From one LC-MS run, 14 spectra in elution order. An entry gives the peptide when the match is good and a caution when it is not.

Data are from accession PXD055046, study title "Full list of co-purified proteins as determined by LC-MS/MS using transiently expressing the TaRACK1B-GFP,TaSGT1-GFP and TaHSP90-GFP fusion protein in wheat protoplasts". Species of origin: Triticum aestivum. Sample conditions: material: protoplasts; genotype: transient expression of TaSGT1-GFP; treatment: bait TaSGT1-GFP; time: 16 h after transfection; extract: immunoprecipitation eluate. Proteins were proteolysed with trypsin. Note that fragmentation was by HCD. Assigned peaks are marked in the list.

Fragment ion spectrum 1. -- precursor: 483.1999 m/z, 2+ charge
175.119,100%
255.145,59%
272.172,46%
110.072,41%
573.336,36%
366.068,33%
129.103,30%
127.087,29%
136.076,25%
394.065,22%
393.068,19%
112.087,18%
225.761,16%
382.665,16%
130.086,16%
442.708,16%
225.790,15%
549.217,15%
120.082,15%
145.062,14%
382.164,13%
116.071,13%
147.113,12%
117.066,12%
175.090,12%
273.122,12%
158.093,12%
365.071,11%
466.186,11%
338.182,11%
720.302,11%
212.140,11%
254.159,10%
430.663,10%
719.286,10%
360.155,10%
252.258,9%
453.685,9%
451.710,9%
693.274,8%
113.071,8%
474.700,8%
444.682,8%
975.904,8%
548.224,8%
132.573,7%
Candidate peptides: no peptide assigned

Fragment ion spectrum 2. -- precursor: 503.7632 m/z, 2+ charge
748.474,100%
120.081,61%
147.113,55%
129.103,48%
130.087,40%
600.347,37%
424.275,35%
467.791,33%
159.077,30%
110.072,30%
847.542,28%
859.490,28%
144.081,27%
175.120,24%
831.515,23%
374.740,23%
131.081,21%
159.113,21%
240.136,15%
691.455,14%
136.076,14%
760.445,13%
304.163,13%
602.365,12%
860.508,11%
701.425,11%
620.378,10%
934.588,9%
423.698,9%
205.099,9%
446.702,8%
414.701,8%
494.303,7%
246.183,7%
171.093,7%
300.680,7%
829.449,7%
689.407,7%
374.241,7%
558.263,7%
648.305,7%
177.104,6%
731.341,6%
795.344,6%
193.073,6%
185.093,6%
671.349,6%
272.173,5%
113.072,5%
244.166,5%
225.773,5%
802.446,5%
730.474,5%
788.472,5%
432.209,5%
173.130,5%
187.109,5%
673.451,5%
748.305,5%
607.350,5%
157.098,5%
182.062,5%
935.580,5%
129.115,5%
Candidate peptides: no peptide assigned

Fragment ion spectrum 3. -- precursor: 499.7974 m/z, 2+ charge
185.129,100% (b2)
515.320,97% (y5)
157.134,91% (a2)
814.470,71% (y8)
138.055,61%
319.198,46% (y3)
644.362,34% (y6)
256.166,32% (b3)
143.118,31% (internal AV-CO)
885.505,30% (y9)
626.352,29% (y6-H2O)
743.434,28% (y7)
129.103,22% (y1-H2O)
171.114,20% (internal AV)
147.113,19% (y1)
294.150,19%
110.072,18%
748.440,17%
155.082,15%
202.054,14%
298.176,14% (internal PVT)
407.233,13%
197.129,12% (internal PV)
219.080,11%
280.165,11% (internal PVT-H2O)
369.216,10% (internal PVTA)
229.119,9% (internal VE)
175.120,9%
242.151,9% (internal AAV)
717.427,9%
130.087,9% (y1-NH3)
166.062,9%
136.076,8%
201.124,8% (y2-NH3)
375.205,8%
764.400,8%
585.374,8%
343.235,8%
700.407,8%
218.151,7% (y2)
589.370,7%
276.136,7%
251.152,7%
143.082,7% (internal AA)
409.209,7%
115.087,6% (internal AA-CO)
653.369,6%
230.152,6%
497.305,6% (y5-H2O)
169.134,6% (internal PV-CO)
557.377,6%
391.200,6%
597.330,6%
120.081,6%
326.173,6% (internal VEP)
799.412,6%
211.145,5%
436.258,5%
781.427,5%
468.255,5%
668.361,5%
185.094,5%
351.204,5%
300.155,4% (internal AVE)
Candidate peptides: {"LAAVEPVTAK": "confident, 99%"}
Calculated monoisotopic mass: 997.5808 Da; Intensity explained: 69%; Order not fixed by the main ion series: P6-V7

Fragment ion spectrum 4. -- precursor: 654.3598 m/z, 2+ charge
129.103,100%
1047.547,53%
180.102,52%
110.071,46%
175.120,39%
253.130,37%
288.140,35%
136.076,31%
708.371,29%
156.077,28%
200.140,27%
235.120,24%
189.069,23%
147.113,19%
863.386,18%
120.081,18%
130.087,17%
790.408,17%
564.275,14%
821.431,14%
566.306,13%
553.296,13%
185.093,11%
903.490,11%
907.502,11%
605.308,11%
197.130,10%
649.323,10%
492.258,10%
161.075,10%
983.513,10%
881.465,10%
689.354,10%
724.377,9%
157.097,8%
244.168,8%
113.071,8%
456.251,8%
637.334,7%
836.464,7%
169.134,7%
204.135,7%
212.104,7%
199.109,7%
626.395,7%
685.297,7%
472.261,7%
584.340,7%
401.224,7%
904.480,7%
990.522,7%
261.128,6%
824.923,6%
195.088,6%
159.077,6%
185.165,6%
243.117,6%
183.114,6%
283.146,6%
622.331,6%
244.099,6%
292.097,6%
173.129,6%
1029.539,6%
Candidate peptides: unknown
A peptide near this m/z would explain some peaks: LM(+15.99)GSLTNTEGLR [z=2] - y1 at 175.12, b2 at 261.13, y6 at 689.35, y7 at 790.41, y8 at 903.49, y9 at 990.52, y10 at 1047.55

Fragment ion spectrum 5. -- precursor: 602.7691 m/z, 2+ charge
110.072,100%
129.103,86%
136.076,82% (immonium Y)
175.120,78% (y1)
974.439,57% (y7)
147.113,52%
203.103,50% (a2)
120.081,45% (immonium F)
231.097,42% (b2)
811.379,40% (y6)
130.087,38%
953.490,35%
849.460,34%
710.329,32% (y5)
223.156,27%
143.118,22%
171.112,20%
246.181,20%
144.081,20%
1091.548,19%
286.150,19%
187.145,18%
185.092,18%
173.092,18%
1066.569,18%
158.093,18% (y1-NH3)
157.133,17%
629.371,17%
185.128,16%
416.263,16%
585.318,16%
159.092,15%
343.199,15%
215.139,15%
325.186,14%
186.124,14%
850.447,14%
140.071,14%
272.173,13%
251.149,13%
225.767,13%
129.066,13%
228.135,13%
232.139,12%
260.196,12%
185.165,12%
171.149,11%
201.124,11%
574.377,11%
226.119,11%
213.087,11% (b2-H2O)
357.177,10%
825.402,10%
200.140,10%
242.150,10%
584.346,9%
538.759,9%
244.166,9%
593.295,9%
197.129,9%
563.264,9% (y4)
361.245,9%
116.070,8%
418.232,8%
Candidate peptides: {"TEYTFEQMR": "probable, 90%"}
Calculated monoisotopic mass: 1203.5230 Da; Intensity explained: 32%; Order not fixed by the main ion series: T1-E2, E6-M8
Likely also present: LGGQGYNVALGR [z=2] - b2 at 171.11, b3 at 228.14, y2 at 232.14, y4 at 416.26, y6 at 629.37, y8 at 849.46

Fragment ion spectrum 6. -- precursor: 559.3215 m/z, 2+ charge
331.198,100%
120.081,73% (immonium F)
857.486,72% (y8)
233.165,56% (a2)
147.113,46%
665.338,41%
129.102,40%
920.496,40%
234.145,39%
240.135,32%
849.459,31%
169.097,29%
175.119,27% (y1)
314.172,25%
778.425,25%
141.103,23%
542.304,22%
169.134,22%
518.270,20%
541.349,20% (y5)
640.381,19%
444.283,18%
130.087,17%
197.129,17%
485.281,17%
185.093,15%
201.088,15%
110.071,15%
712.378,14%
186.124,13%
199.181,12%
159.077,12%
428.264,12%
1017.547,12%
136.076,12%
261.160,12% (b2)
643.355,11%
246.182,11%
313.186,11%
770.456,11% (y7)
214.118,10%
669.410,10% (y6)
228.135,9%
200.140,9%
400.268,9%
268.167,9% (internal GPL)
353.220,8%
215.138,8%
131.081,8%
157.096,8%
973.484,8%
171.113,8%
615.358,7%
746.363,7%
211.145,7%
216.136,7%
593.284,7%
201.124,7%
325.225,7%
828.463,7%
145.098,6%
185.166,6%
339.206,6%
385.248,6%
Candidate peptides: {"FISTQGPLVR": "likely, 80%"}

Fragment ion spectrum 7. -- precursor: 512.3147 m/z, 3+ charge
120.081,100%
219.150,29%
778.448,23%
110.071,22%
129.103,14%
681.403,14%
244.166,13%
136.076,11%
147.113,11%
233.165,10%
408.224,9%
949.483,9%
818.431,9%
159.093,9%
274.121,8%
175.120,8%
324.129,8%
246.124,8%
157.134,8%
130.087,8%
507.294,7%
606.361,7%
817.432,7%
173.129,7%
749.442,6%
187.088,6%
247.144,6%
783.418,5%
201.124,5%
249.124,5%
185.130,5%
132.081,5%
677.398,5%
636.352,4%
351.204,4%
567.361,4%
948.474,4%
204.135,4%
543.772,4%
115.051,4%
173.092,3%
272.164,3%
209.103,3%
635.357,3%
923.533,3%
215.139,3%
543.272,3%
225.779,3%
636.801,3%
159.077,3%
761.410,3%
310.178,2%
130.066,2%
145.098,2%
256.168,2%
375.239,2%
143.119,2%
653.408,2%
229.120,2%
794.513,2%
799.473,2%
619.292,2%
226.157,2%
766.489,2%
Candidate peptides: no peptide assigned
A peptide near this m/z would explain some peaks: FVTAVVGFGK [z=2] - y1 at 147.11, y2 at 204.14, b2 at 247.14, y3 at 351.20, y4 at 408.22, y5 at 507.29, y6 at 606.36, y7 at 677.40, y8 at 778.45

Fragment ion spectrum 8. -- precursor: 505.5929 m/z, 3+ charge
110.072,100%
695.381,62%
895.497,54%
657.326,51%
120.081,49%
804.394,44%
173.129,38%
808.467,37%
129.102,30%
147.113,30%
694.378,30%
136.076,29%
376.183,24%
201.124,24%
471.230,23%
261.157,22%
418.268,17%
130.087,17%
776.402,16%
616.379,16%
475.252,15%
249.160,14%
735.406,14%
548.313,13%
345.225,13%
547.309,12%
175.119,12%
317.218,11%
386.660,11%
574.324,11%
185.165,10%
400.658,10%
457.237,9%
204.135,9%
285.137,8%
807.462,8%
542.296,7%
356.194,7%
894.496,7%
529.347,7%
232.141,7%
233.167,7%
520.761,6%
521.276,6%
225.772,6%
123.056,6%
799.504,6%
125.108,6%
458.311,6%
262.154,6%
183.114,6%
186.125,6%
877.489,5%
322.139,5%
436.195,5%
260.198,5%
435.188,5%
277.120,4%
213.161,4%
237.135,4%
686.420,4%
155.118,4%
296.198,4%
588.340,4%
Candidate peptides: unidentified
A peptide near this m/z would explain some peaks: LSIFETGIK [z=2] - y1 at 147.11, b2 at 201.12, y2 at 260.20, y3 at 317.22, y4 at 418.27, y5 at 547.31, y6 at 694.38, y7 at 807.46, y8 at 894.50

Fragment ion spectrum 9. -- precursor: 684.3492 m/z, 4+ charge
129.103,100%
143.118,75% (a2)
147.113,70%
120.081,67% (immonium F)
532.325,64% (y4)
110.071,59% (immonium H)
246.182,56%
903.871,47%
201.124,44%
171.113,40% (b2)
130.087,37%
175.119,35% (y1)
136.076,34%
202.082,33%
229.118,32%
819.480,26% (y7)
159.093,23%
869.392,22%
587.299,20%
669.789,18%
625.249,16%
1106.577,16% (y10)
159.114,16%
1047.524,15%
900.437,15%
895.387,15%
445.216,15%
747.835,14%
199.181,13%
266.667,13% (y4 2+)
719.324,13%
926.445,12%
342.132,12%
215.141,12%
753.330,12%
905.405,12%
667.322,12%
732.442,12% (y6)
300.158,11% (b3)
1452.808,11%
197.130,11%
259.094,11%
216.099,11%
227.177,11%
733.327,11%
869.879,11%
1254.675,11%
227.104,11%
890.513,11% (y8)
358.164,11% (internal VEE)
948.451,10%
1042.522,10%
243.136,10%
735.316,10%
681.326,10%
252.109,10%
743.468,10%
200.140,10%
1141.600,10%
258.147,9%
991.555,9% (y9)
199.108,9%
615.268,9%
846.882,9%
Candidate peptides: {"AVEETAAVDAHAHNLVDTASSLPFLR": "probable, 90%"}
Calculated monoisotopic mass: 2733.3722 Da; Intensity explained: 32%; Organism: Triticum aestivum; Order not fixed by the main ion series: A1-V2, E4-V16, S21-L22, P23-L25

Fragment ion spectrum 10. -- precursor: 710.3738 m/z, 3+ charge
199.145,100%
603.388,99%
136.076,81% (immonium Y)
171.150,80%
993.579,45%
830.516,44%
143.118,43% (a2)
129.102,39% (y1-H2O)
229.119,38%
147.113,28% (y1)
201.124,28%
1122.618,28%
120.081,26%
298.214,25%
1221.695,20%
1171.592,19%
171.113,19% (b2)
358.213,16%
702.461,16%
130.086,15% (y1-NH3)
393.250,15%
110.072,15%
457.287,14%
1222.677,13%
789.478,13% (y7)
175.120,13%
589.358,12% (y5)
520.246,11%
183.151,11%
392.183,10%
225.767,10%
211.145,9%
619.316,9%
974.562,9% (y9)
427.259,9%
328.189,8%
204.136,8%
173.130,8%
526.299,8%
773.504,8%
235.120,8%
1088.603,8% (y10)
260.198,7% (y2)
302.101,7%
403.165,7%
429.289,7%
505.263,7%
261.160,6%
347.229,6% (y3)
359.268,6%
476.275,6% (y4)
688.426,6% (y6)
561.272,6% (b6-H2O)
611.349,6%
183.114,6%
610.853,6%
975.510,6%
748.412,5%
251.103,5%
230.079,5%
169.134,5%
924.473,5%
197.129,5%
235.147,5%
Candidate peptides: {"AVSGTYVSLYNGQTVIESLK": "confident, 99%"}
Calculated monoisotopic mass: 2128.1052 Da; Intensity explained: 26%; Organism: Triticum aestivum; Order not fixed by the main ion series: A1-V2, S3-Y10, G12-Q13
Likely also present: VVVEYGAVPIFVK [z=2] - b2 at 199.15, b3 at 298.21, y3 at 393.25, b4 at 427.26, y5 at 603.39, y6 at 702.46, y8 at 830.52, y9 at 993.58, y10 at 1122.62, y11 at 1221.70

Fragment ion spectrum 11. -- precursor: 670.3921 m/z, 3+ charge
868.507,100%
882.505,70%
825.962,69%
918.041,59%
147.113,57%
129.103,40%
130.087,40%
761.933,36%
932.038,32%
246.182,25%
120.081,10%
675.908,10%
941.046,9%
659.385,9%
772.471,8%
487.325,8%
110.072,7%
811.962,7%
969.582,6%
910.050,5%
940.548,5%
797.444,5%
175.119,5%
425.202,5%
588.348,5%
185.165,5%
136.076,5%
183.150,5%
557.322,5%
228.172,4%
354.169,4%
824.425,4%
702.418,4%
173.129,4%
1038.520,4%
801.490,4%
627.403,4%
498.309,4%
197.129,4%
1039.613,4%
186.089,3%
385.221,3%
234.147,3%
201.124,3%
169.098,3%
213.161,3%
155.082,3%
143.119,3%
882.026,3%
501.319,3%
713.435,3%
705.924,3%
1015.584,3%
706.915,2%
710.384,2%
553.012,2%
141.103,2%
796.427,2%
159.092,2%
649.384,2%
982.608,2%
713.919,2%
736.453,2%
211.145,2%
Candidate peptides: unassigned

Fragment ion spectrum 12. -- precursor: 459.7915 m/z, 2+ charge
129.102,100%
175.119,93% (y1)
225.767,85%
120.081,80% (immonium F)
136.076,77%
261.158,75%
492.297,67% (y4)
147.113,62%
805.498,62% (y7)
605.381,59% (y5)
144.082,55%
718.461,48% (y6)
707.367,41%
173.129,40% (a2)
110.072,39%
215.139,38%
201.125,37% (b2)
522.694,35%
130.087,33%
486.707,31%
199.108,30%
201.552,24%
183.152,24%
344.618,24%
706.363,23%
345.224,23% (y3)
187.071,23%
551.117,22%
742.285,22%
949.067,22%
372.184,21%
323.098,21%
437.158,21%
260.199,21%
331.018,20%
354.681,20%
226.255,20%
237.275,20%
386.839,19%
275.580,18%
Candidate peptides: {"LSLLFGLR": "probable, 95%"}
Calculated monoisotopic mass: 917.5698 Da; Intensity explained: 32%; Order not fixed by the main ion series: G6-L7

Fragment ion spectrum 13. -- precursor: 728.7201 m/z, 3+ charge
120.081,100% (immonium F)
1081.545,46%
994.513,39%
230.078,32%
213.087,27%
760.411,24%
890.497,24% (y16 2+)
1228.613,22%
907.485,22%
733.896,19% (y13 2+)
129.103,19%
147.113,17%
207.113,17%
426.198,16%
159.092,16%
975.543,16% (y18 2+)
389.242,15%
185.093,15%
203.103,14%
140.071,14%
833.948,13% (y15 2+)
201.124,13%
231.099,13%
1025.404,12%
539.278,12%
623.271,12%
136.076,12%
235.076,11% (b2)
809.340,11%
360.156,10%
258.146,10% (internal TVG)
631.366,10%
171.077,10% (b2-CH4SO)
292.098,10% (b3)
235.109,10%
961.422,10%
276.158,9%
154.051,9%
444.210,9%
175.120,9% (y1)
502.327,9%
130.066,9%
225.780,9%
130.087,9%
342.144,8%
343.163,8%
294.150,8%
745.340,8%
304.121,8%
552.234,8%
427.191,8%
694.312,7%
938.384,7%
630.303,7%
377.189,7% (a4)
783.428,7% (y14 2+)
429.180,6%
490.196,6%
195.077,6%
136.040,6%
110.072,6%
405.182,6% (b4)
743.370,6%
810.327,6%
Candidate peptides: {"SM(+15.99)GILTVGIVTTPFSFEGRR": "probable, 90%"}
Calculated monoisotopic mass: 2183.1409 Da; Intensity explained: 27%; Order not fixed by the main ion series: S1-M2, G8-R19
Likely also present: DNLTLWTSDISEDAAEEM(+15.99)K [z=3] - y1 at 147.11, b2 at 230.08, y2 at 294.15, b3 at 343.16, b4 at 444.21, y4 at 552.23, y5 at 623.27, y6 at 694.31, y7 at 809.34, y8 at 938.38

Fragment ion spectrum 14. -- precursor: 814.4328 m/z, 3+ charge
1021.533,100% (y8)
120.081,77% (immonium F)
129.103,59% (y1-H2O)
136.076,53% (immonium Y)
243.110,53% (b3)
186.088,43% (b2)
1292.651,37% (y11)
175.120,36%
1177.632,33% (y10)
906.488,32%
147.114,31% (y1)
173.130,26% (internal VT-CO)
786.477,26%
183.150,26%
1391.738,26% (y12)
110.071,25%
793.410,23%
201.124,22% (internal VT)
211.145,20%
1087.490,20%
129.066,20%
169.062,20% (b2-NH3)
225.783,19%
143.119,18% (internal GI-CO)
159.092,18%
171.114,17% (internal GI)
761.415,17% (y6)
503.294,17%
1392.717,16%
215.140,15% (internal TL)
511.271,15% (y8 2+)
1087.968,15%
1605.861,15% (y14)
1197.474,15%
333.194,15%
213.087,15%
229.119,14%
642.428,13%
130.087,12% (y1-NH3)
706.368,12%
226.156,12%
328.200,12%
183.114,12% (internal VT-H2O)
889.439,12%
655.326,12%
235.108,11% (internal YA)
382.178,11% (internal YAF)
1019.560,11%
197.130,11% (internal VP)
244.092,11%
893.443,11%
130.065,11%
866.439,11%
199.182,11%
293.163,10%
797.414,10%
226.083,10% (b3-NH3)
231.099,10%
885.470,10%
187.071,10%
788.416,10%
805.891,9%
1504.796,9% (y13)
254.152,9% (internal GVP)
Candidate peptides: {"GQGIYAFVTLVDGVPYSEELRK": "probable, 90%"}
Calculated monoisotopic mass: 2440.2638 Da; Intensity explained: 57%; Order not fixed by the main ion series: G1-Q2, I4-V8, G13-V14, P15-Y16, S17-R21